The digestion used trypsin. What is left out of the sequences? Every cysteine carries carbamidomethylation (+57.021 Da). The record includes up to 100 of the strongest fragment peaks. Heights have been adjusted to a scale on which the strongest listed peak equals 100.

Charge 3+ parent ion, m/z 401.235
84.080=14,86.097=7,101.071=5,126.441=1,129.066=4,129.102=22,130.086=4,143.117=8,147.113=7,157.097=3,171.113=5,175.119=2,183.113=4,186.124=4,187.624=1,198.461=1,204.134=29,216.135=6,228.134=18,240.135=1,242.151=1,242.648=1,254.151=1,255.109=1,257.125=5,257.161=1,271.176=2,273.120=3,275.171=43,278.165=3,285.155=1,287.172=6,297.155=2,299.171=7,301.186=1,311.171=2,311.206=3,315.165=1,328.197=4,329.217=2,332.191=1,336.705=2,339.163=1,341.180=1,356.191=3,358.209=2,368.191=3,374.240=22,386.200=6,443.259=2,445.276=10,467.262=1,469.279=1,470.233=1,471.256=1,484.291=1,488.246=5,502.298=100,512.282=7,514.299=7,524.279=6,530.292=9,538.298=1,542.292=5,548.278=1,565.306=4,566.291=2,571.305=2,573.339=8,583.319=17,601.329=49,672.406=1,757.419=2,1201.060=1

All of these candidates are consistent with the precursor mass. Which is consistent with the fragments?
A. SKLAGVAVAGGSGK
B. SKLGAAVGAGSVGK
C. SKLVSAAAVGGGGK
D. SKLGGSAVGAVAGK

The answer is D.

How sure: 99%
Fragment annotation: 84.080 (immonium K-NH3), 86.097 (immonium L/I), 101.071 (internal-GA-CO), 129.066 (internal-GA), 129.102 (y1-H2O), 130.086 (y1-NH3), 143.117 (internal-LG-CO), 147.113 (y1), 157.097 (internal-VG), 171.113 (internal-LG), 186.124 (y2-H2O), 187.624 (y4++), 204.134 (y2), 216.135 (b2), 228.134 (internal-LGG), 242.151 (internal-AVA), 257.161 (y3-H2O), 273.120 (internal-GGSA), 275.171 (y3), 299.171 (internal-AVGA), 301.186 (y7++), 311.206 (b3-H2O), 315.165 (internal-LGGS), 329.217 (b3), 336.705 (y8++), 374.240 (y4), 443.259 (b5), 445.276 (y5), 502.298 (y6), 512.282 (b6-H2O), 530.292 (b6), 573.339 (a7), 583.319 (b7-H2O), 601.329 (b7), 672.406 (y8), 757.419 (b9)